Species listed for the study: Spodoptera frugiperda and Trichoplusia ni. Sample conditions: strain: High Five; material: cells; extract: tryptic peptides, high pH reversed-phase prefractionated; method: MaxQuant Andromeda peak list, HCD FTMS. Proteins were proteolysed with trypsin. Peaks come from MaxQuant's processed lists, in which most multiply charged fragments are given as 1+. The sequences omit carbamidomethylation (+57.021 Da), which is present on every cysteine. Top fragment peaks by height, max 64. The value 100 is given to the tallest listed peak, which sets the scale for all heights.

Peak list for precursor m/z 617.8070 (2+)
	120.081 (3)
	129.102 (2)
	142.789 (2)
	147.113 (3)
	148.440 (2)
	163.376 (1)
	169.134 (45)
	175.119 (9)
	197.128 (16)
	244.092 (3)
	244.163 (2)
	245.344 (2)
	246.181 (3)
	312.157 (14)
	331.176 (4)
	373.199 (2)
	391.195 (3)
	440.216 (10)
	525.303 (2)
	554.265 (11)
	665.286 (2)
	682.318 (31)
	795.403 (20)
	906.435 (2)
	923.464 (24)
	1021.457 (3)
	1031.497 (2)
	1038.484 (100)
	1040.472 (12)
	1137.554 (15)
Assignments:
169.134: a2+
175.119: y1+
197.128: b2+
244.092: int. DQ
312.157: b3+
391.195: y3+
440.216: b4+
554.265: y4+
665.286: y5-NH3+
682.318: y5+
795.403: y6+
906.435: y7-NH3+
923.464: y7+
1021.457: y8-NH3+
1038.484: y8+
1137.554: y9+
Candidate: PVDQIQYSER, near certain, 99%
Elemental formula: C53H83N15O19
Theoretical neutral mass: 1233.5990 Da
Precursor mass error: +0.4 ppm
Matched intensity: 88%
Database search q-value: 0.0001
From protein: Cyclin-dependent kinases regulatory subunit (LOC113501813, A0A7E5WDV9)
Location: 2-11
Residues the ladder does not order: S8-E9